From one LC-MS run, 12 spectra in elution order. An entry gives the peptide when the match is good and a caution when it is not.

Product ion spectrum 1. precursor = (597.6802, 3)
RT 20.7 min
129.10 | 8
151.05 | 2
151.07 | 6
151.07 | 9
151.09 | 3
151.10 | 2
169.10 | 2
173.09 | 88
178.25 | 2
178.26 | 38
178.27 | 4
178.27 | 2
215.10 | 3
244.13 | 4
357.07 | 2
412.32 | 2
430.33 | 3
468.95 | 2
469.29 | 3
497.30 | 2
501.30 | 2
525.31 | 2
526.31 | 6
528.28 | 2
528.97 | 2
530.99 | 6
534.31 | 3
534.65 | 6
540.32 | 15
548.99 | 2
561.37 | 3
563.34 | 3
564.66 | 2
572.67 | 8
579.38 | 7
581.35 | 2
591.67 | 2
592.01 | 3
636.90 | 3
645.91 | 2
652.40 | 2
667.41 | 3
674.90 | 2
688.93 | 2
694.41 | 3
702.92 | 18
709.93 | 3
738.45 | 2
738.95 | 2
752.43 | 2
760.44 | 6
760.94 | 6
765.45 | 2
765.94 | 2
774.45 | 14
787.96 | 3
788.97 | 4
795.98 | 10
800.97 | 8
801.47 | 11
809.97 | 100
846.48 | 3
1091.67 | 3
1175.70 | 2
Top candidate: VDTKLKRLHKAQEAPG - 99%
Mass error: +1.4 ppm; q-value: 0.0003
Annotation: [(809.97, "b14^2+"), (173.09, "y2"), (774.45, "b13^2+"), (801.47, "b14-17^2+"), (800.97, "b14-18^2+"), (526.31, "y14^3+"), (244.13, "y3"), (788.97, "y14^2+"), (709.93, "b12^2+"), (846.48, "y15^2+"), (592.01, "precursor-17^3+"), (215.10, "b2"), (1091.67, "b9"), (636.90, "b11-18^2+"), (765.94, "b13-17^2+"), (169.10, "int(AP)"), (738.95, "y13^2+ isotope"), (564.66, "y15^3+"), (765.45, "b13-18^2+"), (738.45, "y13^2+"), (645.91, "b11^2+"), (591.67, "precursor-18^3+")]

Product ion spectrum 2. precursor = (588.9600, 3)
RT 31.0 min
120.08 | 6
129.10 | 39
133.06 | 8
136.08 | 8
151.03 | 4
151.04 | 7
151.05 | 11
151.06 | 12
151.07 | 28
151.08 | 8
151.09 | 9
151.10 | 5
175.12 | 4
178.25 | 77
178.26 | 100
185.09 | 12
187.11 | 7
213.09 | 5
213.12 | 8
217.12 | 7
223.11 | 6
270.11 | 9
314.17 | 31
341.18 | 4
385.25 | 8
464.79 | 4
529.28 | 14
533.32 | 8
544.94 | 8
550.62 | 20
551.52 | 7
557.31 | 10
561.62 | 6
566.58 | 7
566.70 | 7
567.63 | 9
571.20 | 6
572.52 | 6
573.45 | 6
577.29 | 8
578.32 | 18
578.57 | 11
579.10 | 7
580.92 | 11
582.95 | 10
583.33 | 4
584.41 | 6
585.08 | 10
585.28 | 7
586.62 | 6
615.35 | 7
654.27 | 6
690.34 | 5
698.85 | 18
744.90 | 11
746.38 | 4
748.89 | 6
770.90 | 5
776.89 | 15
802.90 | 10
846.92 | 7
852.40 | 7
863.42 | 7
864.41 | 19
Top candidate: DPGVGERGPPGPQGPPGPP - 90%
Mass error: -0.5 ppm; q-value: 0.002
Annotation: [(550.62, "y18^3+"), (698.85, "y15^2+"), (776.89, "y17^2+"), (185.09, "a2"), (582.95, "precursor-18^3+"), (270.11, "b3"), (213.12, "y2"), (213.09, "b2"), (690.34, "y15-17^2+"), (746.38, "y8")]

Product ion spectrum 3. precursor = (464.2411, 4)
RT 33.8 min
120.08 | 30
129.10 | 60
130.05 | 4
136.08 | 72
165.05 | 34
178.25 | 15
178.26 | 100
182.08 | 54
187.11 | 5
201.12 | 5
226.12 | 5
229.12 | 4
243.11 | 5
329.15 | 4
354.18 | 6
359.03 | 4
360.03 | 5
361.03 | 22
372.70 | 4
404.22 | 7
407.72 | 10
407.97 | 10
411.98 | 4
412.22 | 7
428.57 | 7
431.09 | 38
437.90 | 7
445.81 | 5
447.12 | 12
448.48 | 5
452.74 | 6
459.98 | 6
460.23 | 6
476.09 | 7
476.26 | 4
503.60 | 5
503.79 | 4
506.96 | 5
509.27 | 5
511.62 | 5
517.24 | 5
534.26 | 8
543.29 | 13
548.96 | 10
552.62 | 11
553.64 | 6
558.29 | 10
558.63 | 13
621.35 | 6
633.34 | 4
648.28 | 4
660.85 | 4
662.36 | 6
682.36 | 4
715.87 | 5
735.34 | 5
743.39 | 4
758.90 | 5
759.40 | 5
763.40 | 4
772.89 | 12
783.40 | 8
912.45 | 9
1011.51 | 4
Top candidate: KNGAYKVETKKYDFY - 90%
Mass error: -0.4 ppm; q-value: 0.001
Annotation: [(136.08, "immonium Y"), (182.08, "y1"), (120.08, "immonium F"), (558.63, "b14^3+ isotope"), (558.29, "b14^3+"), (534.26, "b5"), (662.36, "b6"), (459.98, "precursor-17^4+"), (460.23, "precursor-17^4+ isotope"), (354.18, "b4-17"), (243.11, "int(NGA)"), (226.12, "b2-17"), (517.24, "b5-17"), (509.27, "b13^3+"), (735.34, "y5"), (763.40, "b13^2+"), (329.15, "y2"), (660.85, "y10^2+"), (372.70, "b7-17^2+")]

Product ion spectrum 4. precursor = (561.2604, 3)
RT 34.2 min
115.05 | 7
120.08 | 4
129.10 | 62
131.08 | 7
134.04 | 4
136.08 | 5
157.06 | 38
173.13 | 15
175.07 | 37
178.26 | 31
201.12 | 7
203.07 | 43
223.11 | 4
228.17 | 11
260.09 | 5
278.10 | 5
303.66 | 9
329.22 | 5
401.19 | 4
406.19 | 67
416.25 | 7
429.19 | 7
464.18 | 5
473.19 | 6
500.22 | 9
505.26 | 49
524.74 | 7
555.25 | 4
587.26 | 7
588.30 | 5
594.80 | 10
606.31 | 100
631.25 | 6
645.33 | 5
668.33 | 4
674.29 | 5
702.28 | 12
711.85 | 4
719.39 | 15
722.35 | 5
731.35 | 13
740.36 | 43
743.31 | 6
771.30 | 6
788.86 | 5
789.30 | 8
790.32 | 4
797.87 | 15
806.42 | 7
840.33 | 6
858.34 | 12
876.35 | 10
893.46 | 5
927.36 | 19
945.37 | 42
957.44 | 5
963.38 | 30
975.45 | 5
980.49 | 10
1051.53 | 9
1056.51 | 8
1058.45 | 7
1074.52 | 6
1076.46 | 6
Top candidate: SDGSFHASSSLTVKSGD - 99%
Mass error: +0.2 ppm; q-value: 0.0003
Annotation: [(606.31, "y6"), (406.19, "y4"), (505.26, "y5"), (203.07, "b2"), (740.36, "y15^2+"), (945.37, "b10-18"), (175.07, "a2"), (963.38, "b10"), (173.13, "int(SL-28)"), (719.39, "y7"), (797.87, "y16^2+"), (731.35, "y15-18^2+"), (702.28, "b7"), (858.34, "b9-18"), (228.17, "int(VK)"), (594.80, "y12^2+"), (980.49, "y10"), (876.35, "b9"), (1051.53, "y11"), (303.66, "y6^2+"), (416.25, "int(TVKS)"), (429.19, "int(GSFH)"), (806.42, "y8"), (1058.45, "b11-18"), (201.12, "int(SL)"), (771.30, "b8-18"), (473.19, "b10-18^2+"), (631.25, "b6"), (1076.46, "b11"), (329.22, "int(TVK)"), (260.09, "b3"), (588.30, "y6-18"), (893.46, "y9"), (278.10, "y3"), (788.86, "y16-18^2+"), (674.29, "a7"), (120.08, "immonium F"), (711.85, "y14^2+"), (555.25, "precursor-18^3+"), (668.33, "y13^2+"), (134.04, "y1")]

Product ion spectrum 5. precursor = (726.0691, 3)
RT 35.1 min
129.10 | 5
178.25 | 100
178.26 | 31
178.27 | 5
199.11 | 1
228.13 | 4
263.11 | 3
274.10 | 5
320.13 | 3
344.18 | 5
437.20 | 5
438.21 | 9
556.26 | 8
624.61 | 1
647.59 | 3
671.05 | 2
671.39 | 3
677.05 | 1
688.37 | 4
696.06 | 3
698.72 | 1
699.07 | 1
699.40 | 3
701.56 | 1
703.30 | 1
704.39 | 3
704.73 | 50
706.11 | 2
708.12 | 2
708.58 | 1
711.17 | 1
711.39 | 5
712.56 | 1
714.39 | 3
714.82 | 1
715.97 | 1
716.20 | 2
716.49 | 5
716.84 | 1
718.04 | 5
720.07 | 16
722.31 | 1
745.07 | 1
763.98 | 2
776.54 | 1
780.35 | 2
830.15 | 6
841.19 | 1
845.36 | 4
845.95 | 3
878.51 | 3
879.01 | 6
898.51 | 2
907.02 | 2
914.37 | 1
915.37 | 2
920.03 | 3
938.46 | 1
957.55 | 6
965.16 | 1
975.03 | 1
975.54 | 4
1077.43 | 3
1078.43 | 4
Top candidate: VQLTGYRVRVTPKEKTGPM(ox) - 60%
Annotation: [(704.73, "precursor-64^3+"), (720.07, "precursor-18^3+"), (957.55, "b17^2+"), (879.01, "b15^2+ isotope"), (228.13, "b2"), (878.51, "b15^2+"), (320.13, "y3"), (263.11, "y2"), (920.03, "b16-18^2+"), (975.03, "y17^2+"), (199.11, "y2-64")]

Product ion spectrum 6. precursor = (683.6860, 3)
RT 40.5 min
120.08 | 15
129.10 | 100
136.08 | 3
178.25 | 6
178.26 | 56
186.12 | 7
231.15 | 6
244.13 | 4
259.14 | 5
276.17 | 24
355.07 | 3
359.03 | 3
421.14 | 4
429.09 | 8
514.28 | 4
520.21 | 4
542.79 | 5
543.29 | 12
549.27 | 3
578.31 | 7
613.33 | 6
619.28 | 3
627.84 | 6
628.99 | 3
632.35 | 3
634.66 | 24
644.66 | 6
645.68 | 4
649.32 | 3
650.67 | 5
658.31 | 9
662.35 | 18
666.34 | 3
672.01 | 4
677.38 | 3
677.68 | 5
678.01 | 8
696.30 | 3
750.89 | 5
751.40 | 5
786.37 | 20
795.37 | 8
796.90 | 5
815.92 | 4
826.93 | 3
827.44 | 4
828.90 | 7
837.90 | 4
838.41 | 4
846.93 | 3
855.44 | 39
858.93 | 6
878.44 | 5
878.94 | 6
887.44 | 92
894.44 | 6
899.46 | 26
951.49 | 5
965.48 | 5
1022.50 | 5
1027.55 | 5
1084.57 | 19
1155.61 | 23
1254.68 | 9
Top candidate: FKGSEM(ox)VVAGKLQDRGPDV - 99%
Mass error: +0.0 ppm; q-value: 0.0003
Annotation: [(887.44, "y17^2+"), (855.44, "y17-64^2+"), (899.46, "y8"), (634.66, "y18^3+"), (276.17, "b2"), (1155.61, "y11"), (786.37, "y7"), (1084.57, "y10"), (662.35, "precursor-64^3+"), (120.08, "immonium F"), (543.29, "y5"), (1254.68, "y12"), (658.31, "y6"), (678.01, "precursor-17^3+"), (795.37, "b7"), (186.12, "int(KG)"), (578.31, "y11^2+"), (858.93, "y16^2+"), (894.44, "b8"), (878.94, "y17-17^2+"), (627.84, "y12^2+"), (951.49, "y18^2+"), (751.40, "y14^2+ isotope"), (1022.50, "b10"), (542.79, "y10^2+"), (259.14, "b2-17"), (677.68, "precursor-18^3+"), (878.44, "y17-18^2+"), (965.48, "b9"), (1027.55, "y9"), (750.89, "y14^2+"), (514.28, "y9^2+"), (421.14, "int(GSEM(ox))"), (827.44, "y16-64^2+ isotope"), (696.30, "b6"), (826.93, "y16-64^2+"), (677.38, "y13^2+"), (549.27, "b5")]

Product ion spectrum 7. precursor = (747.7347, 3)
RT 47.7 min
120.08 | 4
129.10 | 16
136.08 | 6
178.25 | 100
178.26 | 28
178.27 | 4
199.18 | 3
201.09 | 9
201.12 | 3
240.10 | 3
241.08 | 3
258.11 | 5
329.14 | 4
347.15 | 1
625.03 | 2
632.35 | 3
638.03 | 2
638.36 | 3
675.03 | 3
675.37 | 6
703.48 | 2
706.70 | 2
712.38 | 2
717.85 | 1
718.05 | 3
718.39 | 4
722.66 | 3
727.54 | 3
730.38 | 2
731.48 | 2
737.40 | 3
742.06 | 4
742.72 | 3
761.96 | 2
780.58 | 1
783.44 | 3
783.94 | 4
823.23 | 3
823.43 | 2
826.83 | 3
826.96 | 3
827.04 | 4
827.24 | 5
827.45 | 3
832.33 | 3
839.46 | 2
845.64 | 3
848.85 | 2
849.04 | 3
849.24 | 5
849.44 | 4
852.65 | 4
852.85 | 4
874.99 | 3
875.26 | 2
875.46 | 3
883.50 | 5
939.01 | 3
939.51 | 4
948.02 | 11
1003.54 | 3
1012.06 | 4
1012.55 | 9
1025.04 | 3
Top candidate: KKAVIQHFQEKVESLEQEA - 90%
Mass error: +1.0 ppm; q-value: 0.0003
Annotation: [(129.10, "b2^2+"), (948.02, "b16^2+"), (1012.55, "b17^2+ isotope"), (201.09, "y2-18"), (883.50, "b15^2+"), (1012.06, "b17^2+"), (329.14, "y3-18"), (742.06, "precursor-17^3+"), (939.51, "b16-17^2+"), (783.94, "b13^2+ isotope"), (120.08, "immonium F"), (783.44, "b13^2+"), (939.01, "b16-18^2+"), (1003.54, "b17-17^2+"), (874.99, "b15-17^2+"), (826.96, "b14^2+"), (347.15, "y3")]

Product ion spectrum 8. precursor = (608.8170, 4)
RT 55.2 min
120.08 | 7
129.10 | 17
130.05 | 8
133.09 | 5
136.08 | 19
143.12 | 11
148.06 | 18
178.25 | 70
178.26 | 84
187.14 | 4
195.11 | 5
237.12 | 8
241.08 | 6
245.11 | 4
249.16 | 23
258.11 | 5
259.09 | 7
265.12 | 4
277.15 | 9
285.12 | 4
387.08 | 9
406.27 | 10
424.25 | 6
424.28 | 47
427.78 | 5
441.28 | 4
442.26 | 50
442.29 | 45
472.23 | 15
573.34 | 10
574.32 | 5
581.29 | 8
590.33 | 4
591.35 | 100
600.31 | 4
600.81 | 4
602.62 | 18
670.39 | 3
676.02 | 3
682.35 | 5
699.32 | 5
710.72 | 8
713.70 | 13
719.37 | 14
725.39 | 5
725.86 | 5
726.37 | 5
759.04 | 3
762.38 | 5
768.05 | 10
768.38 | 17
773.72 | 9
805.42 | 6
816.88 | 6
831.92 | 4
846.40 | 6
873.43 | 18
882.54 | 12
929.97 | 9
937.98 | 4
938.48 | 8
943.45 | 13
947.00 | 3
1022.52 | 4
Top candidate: IYTYTKNFRLSQDDIKGIQE - 90%
Mass error: +0.2 ppm; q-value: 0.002
Annotation: [(249.16, "a2"), (136.08, "immonium Y"), (148.06, "y1"), (873.43, "b14^2+"), (719.37, "y18^3+"), (773.72, "y19^3+"), (929.97, "b15^2+"), (277.15, "b2"), (938.48, "y16-17^2+ isotope"), (130.05, "y1-18"), (259.09, "y2-17"), (120.08, "immonium F"), (574.32, "y5"), (258.11, "y2-18"), (937.98, "y16-17^2+"), (1022.52, "b17^2+"), (831.92, "y14^2+")]
Apparently also in the isolation window: GDLQKKLVPFATELHE, charge 3, m/z 609.00; its peaks: y2 285.12, b6 670.39, y7 846.40, b8 882.54, y8 943.45

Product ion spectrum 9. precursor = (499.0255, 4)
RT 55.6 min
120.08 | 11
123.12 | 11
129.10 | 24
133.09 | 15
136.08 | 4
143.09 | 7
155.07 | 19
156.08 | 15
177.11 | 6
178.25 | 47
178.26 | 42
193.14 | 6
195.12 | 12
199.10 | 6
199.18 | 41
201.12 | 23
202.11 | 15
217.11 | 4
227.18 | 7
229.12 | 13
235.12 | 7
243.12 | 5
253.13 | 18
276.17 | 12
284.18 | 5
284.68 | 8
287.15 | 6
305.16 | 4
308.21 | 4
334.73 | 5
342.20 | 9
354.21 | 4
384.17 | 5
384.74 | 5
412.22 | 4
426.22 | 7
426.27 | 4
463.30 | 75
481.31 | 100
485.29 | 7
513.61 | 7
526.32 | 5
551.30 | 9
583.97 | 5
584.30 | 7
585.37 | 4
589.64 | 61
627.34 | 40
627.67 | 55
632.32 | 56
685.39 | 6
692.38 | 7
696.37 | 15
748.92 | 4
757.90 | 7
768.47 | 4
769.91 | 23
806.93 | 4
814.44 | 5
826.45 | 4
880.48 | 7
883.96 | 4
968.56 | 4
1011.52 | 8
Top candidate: IIDIFKPVRKHFDMPH - 99%
Mass error: -1.9 ppm; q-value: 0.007
Annotation: [(589.64, "y14^3+"), (632.32, "y10^2+"), (627.67, "y15^3+ isotope"), (199.18, "a2"), (627.34, "y15^3+"), (769.91, "y12^2+"), (253.13, "y2"), (696.37, "y11^2+"), (156.08, "y1"), (120.08, "immonium F"), (551.30, "y13^3+"), (342.20, "b3"), (227.18, "b2"), (513.61, "y12^3+"), (235.12, "y2-18"), (384.17, "y3"), (883.96, "y14^2+"), (826.45, "y13^2+")]

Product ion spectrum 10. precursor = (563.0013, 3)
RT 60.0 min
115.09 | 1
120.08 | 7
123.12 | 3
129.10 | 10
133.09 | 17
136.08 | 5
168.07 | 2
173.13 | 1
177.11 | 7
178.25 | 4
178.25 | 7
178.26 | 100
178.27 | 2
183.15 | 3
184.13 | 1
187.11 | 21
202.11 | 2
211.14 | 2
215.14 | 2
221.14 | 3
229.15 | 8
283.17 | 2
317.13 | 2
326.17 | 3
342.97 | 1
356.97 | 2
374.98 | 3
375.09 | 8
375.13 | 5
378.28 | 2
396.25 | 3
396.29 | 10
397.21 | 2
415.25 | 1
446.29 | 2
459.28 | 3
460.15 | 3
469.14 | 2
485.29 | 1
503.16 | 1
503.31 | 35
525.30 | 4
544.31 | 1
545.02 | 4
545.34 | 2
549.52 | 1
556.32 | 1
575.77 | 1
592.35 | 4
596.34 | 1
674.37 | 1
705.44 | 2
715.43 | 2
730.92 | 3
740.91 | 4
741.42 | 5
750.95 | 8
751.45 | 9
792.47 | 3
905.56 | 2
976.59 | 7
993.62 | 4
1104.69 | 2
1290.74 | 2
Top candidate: APRPGLLSLAKPLDAPA - 99%
Mass error: -0.5 ppm; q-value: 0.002
Annotation: [(187.11, "y2"), (751.45, "b15^2+ isotope"), (750.95, "b15^2+"), (976.59, "b10"), (592.35, "b6"), (792.47, "b8"), (905.56, "b9"), (715.43, "b14^2+"), (705.44, "b7"), (1104.69, "b11")]

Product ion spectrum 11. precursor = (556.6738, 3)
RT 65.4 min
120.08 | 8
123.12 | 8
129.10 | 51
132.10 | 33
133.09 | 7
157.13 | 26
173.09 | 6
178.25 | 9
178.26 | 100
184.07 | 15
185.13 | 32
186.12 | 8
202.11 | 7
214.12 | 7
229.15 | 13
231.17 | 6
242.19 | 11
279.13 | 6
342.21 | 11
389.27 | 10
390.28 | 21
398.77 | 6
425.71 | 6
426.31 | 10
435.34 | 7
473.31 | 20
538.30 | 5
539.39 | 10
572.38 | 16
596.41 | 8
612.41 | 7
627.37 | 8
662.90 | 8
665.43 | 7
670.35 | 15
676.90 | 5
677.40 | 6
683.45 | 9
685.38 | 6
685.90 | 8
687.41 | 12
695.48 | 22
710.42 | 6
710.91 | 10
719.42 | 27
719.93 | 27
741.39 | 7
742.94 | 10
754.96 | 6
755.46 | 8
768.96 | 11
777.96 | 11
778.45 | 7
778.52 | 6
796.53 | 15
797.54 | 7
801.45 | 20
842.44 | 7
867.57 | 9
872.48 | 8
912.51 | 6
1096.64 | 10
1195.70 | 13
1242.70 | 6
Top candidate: IALKLGVTANDVKNVI - 99%
Mass error: +0.8 ppm; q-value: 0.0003
Annotation: [(132.10, "y1"), (185.13, "b2"), (719.93, "b14^2+ isotope"), (719.42, "b14^2+"), (157.13, "a2"), (695.48, "b7"), (473.31, "y4"), (801.45, "y7"), (572.38, "y5"), (796.53, "b8"), (1195.70, "b12"), (687.41, "y6"), (242.19, "int(LK)"), (768.96, "b15^2+"), (342.21, "int(VKN)"), (777.96, "y15^2+"), (710.91, "b14-17^2+"), (539.39, "b5"), (1096.64, "b11"), (426.31, "b4"), (867.57, "b9"), (186.12, "int(NV-28)"), (872.48, "y8"), (596.41, "b6"), (685.90, "y13^2+"), (214.12, "int(NV)"), (398.77, "b8^2+"), (173.09, "int(TA)"), (778.52, "b8-18"), (677.40, "y13-17^2+"), (710.42, "b14-18^2+"), (231.17, "y2"), (1242.70, "y12"), (676.90, "y13-18^2+")]

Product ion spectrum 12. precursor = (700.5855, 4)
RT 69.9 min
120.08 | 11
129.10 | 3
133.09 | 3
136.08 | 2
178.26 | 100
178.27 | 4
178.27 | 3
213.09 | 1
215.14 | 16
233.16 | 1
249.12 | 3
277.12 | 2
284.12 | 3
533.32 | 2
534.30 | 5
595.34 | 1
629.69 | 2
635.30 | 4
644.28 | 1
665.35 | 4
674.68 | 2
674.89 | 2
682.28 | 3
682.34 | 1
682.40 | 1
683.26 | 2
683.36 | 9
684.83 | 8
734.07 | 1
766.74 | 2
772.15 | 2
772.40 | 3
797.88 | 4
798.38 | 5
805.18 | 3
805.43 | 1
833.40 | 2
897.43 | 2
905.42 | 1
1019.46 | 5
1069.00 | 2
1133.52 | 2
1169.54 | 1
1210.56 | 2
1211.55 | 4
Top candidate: RREGDHEFLEVPEAQEDVEATFPV - 90%
Mass error: -0.7 ppm; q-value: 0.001
Annotation: [(215.14, "y2"), (120.08, "immonium F"), (684.83, "b11^2+"), (1019.46, "b17^2+"), (798.38, "b13^2+ isotope"), (797.88, "b13^2+"), (635.30, "b10^2+"), (897.43, "b15^2+"), (833.40, "b14^2+"), (1210.56, "b21-18^2+"), (1133.52, "b19^2+"), (1069.00, "b18^2+")]

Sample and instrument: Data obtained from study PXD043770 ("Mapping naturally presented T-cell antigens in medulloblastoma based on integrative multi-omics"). The specimen is from Homo sapiens. The peptides were not produced by a protease digestion step. Instrument: Orbitrap Fusion Lumos (fragmentation by HCD).